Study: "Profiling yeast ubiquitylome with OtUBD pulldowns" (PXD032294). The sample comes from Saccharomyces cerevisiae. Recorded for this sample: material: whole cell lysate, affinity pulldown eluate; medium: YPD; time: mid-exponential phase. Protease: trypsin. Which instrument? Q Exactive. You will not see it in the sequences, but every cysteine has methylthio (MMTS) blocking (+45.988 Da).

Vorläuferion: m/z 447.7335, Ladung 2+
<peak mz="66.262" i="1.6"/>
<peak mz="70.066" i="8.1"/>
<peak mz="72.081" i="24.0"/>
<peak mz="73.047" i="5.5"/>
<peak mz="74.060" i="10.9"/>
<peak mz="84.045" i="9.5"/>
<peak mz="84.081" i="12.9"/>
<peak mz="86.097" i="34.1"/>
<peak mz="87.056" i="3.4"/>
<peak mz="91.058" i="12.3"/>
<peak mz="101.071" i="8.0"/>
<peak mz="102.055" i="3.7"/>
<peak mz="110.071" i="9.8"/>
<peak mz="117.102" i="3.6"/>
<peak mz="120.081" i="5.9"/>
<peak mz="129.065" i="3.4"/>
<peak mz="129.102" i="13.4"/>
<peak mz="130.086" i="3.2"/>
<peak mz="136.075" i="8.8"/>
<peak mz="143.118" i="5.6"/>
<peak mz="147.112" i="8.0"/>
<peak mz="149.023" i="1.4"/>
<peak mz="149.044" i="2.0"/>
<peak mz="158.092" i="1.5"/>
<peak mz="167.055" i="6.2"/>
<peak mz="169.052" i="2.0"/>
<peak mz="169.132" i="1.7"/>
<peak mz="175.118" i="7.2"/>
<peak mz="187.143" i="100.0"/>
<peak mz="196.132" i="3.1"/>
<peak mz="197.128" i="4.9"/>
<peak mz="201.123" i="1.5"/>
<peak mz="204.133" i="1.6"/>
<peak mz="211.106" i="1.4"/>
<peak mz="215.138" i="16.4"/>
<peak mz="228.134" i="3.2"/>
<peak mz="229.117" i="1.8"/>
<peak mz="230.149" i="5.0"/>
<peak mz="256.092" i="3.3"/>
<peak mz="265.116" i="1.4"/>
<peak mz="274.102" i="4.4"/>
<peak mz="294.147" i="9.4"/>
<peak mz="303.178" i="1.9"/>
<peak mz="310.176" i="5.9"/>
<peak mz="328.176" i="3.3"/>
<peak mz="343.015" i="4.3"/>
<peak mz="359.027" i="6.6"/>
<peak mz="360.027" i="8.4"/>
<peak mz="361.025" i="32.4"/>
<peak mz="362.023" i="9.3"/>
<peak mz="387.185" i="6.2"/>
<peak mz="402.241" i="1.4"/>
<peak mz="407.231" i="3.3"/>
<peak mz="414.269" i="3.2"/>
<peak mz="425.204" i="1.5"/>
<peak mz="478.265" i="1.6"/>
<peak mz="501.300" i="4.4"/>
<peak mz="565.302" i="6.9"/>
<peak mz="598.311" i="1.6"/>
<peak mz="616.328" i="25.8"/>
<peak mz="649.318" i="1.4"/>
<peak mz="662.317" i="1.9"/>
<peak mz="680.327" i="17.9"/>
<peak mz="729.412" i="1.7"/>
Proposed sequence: TLDSALM[Oxidation]K
Reliability: 0.50
Runners-up: TIDSALM[Oxidation]K (prob. 0.50)
I/L variants: identical fragment masses.
Assignments under the best match: 74.060 = a1, 84.081 = K-NH3 immonium, 86.097 = L/I immonium, 129.102 = y1-H2O, 130.086 = y1-NH3, 147.112 = y1, 187.143 = a2, 197.128 = b2-H2O, 201.123 = int(LD-CO), 215.138 = b2, 229.117 = int(LD), 230.149 = y2-CH4SO, 256.092 = int(DSA-H2O), 274.102 = int(DSA), 294.147 = y2, 387.185 = int(LDSA), 407.231 = y3, 414.269 = y4-CH4SO, 478.265 = y4, 501.300 = y5-CH4SO, 565.302 = y5, 616.328 = y6-CH4SO, 662.317 = y6-H2O, 680.327 = y6, 729.412 = y7-CH4SO